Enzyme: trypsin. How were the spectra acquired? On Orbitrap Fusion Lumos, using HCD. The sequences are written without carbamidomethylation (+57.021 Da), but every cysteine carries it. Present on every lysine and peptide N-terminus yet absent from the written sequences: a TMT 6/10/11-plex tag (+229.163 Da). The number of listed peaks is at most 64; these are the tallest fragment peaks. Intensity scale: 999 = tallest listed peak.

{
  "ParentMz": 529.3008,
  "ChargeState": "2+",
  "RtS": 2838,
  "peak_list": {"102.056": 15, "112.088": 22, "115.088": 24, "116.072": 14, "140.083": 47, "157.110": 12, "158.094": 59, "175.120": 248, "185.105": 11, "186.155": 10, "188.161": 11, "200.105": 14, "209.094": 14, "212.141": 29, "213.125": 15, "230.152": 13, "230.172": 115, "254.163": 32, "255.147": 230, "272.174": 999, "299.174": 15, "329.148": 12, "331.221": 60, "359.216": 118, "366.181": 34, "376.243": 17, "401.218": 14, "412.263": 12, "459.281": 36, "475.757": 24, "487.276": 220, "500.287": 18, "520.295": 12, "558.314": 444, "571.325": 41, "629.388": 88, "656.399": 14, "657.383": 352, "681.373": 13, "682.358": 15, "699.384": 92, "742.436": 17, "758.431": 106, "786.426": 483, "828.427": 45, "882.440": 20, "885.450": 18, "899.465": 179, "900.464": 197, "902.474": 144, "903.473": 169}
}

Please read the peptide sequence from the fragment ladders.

A neutral mass of 1056.587 Da follows from the precursor at m/z 529.3008 with charge 2+.

y ladder, starting at 19.018 for water plus a proton, read from the C-terminus:
y1 175.120: +156.102 = R
y2 272.174: +97.054 = P
y3 401.218: +129.044 = E
y4 500.287: +99.069 = V
y5 571.325: +71.038 = A
y6 699.384: +128.059 = Q
Subtracting the last y ion from MH+: 358.21 = E with the terminal +229.16

b series | from N-terminus | start H+ (1.007):
b1 359.216: +358.209 = E with the terminal +229.16
b2 487.276: +128.060 = Q
b3 558.314: +71.038 = A
b4 657.383: +99.069 = V
b5 786.426: +129.043 = E
MH+ less water exceeds the last b ion by 253.16, corresponding to possibly P + R

So the match is EQAVEPR, and its mass works out to 1056.577 Da.

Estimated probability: 99%
Peaks accounted for:
102.06 → immonium E
112.09 → immonium R-NH3
157.11 → y1-H2O
158.09 → y1-NH3
175.12 → y1
200.11 → int QA
230.17 → whole tag
254.16 → y2-H2O
255.15 → y2-NH3
272.17 → y2
299.17 → int QAV
331.22 → a1
359.22 → b1
401.22 → y3
459.28 → a2
487.28 → b2
500.29 → y4
520.30 → p-H2O^2
558.31 → b3
571.33 → y5
629.39 → a4
657.38 → b4
681.37 → y6-H2O
682.36 → y6-NH3
699.38 → y6
758.43 → a5
786.43 → b5